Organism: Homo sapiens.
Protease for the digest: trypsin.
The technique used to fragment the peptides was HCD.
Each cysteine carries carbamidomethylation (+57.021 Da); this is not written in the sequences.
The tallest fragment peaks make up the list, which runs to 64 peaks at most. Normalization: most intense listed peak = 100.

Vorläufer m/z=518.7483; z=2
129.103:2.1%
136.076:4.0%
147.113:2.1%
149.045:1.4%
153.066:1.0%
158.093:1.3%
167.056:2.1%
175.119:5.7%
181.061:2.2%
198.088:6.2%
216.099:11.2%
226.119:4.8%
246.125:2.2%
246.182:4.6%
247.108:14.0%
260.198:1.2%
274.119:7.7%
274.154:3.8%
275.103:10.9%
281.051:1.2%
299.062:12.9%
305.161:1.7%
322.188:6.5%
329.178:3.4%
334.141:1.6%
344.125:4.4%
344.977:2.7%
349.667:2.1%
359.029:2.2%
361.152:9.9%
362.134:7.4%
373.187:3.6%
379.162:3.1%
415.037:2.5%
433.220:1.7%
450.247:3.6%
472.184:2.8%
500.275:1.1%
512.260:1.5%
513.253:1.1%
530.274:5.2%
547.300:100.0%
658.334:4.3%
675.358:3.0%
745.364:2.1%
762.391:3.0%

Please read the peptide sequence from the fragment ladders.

The precursor ion (m/z 518.7483, charge 2+) has a neutral mass of 1035.482 Da.

y-ion ladder, read starting at the C-terminus, from H2O plus a proton (19.018):
y1 175.119: +156.101 = R
y2 322.188: +147.069 = F
y3 450.247: +128.059 = Q
y4 547.300: +97.053 = P
y5 675.358: +128.058 = Q
y6 762.391: +87.033 = S
Subtract the last y ion from the whole peptide (MH+): 274.10 = perhaps H + H

b series, read from the N-terminus, beginning at a proton (1.007):
b(n) 275.103: +274.096 = residues not identified by this step
b(n) 362.134: +87.031 = S

From these steps alone: [274.096 Da]SQPQFR.

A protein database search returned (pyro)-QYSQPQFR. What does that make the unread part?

The gap of 274.096 is (pyro)-QY, calculated 274.095.
Calculated mass 1035.477 Da; observed 1035.482 Da.

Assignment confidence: firm
Labelled peaks: 547.300 -> y4, 247.108 -> a2, 216.099 -> internal SQ, 275.103 -> b2, 361.152 -> internal YSQ-H2O, 362.134 -> b3, 322.188 -> y2, 198.088 -> internal SQ-H2O, 175.119 -> y1, 530.274 -> y4-NH3, 226.119 -> internal QP, 344.125 -> b3-H2O, 658.334 -> y5-NH3, 136.076 -> imm(Y), 274.154 -> y4++, 450.247 -> y3, 373.187 -> y6-NH3++, 379.162 -> internal YSQ, 762.391 -> y6, 675.358 -> y5, 472.184 -> b4-H2O, 745.364 -> y6-NH3, 305.161 -> y2-NH3, 433.220 -> y3-NH3, 334.141 -> a3, 158.093 -> y1-NH3